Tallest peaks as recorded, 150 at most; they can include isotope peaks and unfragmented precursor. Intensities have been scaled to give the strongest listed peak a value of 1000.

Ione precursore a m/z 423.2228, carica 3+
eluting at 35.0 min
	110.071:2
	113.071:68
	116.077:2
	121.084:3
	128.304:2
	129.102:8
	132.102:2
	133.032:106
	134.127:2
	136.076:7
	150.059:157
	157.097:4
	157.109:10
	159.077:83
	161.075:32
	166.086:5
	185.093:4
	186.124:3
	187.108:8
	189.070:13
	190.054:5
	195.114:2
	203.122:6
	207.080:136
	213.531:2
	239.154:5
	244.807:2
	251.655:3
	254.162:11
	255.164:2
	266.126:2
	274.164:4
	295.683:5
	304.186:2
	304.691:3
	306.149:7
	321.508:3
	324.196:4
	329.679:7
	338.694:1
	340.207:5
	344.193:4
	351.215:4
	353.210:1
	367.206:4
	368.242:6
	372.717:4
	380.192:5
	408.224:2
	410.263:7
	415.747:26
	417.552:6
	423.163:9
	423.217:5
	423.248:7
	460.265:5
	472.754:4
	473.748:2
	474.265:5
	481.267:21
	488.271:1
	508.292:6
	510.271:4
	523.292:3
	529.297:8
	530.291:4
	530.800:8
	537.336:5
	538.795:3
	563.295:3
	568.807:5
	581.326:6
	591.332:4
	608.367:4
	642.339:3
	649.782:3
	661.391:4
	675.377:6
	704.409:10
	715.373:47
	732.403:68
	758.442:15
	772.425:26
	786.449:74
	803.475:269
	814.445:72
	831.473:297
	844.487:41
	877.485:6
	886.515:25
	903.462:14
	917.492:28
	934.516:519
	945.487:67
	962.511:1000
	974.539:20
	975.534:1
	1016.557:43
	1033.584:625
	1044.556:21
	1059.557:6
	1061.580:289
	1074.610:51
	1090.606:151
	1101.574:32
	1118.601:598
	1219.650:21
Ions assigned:
ion	m/z
y1	150.059
y2	207.080
y3	306.149
b2	254.162
b3	410.263
b4(2+)	274.164
b5	675.377
b6	732.403
b7	831.473
b8	962.511
b9	1061.580
b10	1118.601
y2-H2O	189.070
b4-NH3	530.291
b5-NH3(2+)	329.679
b6-NH3	715.373
b7-NH3	814.445
b8-NH3	945.487
b8-H2O(2+)	472.754
b9-NH3	1044.556
b10-NH3	1101.574
a6	704.409
a7	803.475
a8	934.516
a9	1033.584
a10	1090.606
parent-NH3(3+)	417.552
int(GV-CO)	129.102
int(GV)	157.097
int(HQ)	266.126
imm(H)	110.071
b2+i	255.164
Interpretation: RPRHQGVMVGM (confidence 99%)
Molecular formula: C52H90N20O13S2
Calculated monoisotopic mass: 1266.6438 Da
Mass error: +2.2 ppm
Precursor neutral mass: 1266.647 Da
Order taken from the database: R1-P2

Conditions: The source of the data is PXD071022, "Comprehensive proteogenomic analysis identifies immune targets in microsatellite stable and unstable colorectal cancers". The specimen is from Homo sapiens. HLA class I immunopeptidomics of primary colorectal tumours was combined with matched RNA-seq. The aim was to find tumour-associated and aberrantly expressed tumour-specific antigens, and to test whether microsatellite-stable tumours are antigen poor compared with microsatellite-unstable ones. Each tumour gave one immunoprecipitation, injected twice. Sample conditions: material: primary tumor tissue (colon); clinical group: colorectal adenocarcinoma; extract: HLA class I peptides (W6/32 immunoprecipitation). The analysis was done without digesting the sample with a protease. The instrument used was Orbitrap Ascend.